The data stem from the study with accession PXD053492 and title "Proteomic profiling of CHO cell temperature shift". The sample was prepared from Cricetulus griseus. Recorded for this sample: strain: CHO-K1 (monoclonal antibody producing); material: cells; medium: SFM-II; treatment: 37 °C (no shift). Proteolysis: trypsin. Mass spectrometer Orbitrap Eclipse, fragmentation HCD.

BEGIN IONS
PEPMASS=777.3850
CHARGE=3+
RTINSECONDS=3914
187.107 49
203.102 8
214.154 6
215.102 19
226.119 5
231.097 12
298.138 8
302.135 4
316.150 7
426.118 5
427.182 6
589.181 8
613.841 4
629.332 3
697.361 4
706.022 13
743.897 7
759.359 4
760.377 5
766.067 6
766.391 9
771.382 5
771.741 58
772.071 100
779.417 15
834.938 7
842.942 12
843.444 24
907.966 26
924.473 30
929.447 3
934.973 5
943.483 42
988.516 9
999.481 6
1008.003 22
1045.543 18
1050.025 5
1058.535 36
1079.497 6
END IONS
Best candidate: DVTEAEQAEEQAKREEQVIK
Assignment confidence: 90%
Molecular formula: C96H160N28O39; Calculated mass: 2329.1397 Da; Error: -2.8 ppm; Bonds covered: 7 of 19; Precursor neutral mass: 2329.133 Da; Order taken from the database: D1-V2, E9-K20
Fragment annotation:
* 187.107 = a2+
* 203.102 = int. TE-CO
* 215.102 = b2+
* 231.097 = int. TE
* 298.138 = b3-H2O+
* 302.135 = int. TEA
* 316.150 = b3+
* 427.182 = b4-H2O+
* 706.022 = y18+++
* 743.897 = y12++
* 771.382 = precursor-H2O+++
* 779.417 = y13++
* 834.938 = y14-NH3++
* 843.444 = y14++
* 907.966 = y15++
* 934.973 = y16-NH3++
* 943.483 = y16++
* 1008.003 = y17++
* 1050.025 = y18-NH3++
* 1058.535 = y18++